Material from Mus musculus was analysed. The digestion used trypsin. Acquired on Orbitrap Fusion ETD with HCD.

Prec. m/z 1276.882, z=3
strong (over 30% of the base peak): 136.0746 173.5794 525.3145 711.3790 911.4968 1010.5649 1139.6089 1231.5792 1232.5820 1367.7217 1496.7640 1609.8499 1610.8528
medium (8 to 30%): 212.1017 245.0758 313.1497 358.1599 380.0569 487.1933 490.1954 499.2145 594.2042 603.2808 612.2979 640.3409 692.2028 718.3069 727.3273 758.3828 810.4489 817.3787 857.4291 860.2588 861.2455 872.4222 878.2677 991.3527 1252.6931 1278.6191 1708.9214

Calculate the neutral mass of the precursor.
In daltons, 3827.624, from (m/z − 1.00728) × 3.

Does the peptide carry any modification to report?
Yes. What should be reported: methylthio (MMTS) blocking on C2.

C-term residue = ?
Lysine, symbol K.

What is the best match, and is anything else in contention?
1. DC(mmts)DPNTGEIDEEGYEDEYVLEDLEVTVADHIQK	99%

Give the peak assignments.
mz,ion
911.50,y8
1010.56,y9
711.38,y6
525.31,y4
1139.61,y10
1610.85,y14 13C
1367.72,y12
136.07,Y immonium
1609.85,y14
1496.76,y13
212.10,int(PN)
640.34,y5
313.15,int(PNT)
692.20,b6
810.45,y7
878.27,b8
1252.69,y11
358.16,int(EID)
499.21,int(PNTGE)
991.35,b9
861.25,b8-NH3
245.08,int(DE)
380.06,b3
612.30,int(PNTGEI)
1708.92,y15
860.26,b8-H2O

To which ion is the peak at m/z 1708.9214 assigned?
m/z 1708.9214 represents y15, namely the last 15 residues (VLEDLEVTVADHIQK), charge 1+.